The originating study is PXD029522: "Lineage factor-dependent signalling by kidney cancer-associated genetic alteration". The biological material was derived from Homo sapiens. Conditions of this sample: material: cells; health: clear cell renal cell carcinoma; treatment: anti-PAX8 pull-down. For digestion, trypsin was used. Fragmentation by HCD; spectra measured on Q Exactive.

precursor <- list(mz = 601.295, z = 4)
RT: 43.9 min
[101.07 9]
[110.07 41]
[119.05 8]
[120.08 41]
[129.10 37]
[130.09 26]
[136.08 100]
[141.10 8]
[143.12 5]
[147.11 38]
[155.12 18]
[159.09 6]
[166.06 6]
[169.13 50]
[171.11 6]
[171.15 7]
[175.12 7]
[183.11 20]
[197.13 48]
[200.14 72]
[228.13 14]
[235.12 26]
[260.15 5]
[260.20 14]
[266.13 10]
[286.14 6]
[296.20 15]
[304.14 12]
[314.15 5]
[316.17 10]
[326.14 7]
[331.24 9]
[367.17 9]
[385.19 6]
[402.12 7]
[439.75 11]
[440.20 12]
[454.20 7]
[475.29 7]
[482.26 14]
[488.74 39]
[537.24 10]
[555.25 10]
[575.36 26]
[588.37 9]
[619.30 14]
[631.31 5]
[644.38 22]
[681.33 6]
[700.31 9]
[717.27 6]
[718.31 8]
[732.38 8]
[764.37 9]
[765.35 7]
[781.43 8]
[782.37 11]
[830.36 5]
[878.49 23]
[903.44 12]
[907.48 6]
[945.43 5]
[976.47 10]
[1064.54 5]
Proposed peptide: NLSTHQTYPVVADPHS[Phospho]PFAIK [almost certain]
Mods: phosphorylation on S16; Share of listed intensity explained: 80%; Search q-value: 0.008; Measured neutral mass: 2401.151 Da
Assignments:
y1 147.11
y2 260.20
y3 331.24
y5 575.36
y7^2 440.20
y8 976.47
y8^2 488.74
y11^2 631.31
b2 228.13
b6 681.33
b7 782.37
y1-18 129.10
y1-17 130.09
y6-98 644.38
y7-98 781.43
y8-98 878.49
y8-98^2 439.75
y9-18^2 537.24
y10-98 1064.54
b7-18 764.37
b7-17 765.35
a2 200.14
int VA-28 143.12
int PV-28 169.13
int VA 171.11
int PV 197.13
int PH 235.12
int HQ 266.13
int VAD 286.14
int PVV 296.20
int PFA 316.17
int STH 326.14
int THQ 367.17
int PHS[Phospho] 402.12
int STHQ 454.20
int PVVAD 482.26
int PHS[Phospho]PFA 717.27
imm. Q 101.07
imm. H 110.07
imm. F 120.08
imm. Y 136.08